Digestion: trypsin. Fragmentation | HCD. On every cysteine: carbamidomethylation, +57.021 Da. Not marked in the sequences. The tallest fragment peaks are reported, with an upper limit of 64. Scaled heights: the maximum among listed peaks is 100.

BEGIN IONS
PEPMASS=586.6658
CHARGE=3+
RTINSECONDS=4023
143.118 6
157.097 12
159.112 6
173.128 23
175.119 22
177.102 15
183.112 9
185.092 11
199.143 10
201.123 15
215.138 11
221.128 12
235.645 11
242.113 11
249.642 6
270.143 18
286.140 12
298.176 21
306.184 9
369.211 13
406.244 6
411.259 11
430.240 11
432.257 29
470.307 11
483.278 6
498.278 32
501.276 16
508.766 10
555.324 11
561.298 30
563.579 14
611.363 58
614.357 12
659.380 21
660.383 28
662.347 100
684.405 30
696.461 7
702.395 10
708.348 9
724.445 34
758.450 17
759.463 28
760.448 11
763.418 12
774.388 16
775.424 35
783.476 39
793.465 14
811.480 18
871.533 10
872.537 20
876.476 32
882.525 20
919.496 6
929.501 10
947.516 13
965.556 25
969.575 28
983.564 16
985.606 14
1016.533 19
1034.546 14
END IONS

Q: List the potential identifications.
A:
1) RQNVLLSATLTEGVTR [firm]

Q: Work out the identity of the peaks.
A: [(175.119, "y1+"), (432.257, "y4+"), (561.298, "y5+"), (662.347, "y6+"), (775.424, "y7+"), (876.476, "y8+"), (947.516, "y9+"), (1034.546, "y10+"), (498.278, "b4+"), (249.642, "b4++"), (611.363, "b5+"), (306.184, "b5++"), (724.445, "b6+"), (811.480, "b7+"), (406.244, "b7++"), (882.525, "b8+"), (983.564, "b9+"), (929.501, "y9-H2O+"), (1016.533, "y10-H2O+"), (508.766, "y10-H2O++"), (793.465, "b7-H2O+"), (965.556, "b9-H2O+"), (483.278, "b9-H2O++"), (157.097, "int. GV"), (173.128, "int. LS-CO"), (183.112, "int. LS-H2O"), (201.123, "int. LS"), (215.138, "int. TL"), (286.140, "int. EGV")]

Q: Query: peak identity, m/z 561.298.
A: m/z 561.298 corresponds to y5+, i.e. the last 5 residues (EGVTR), charge 1+.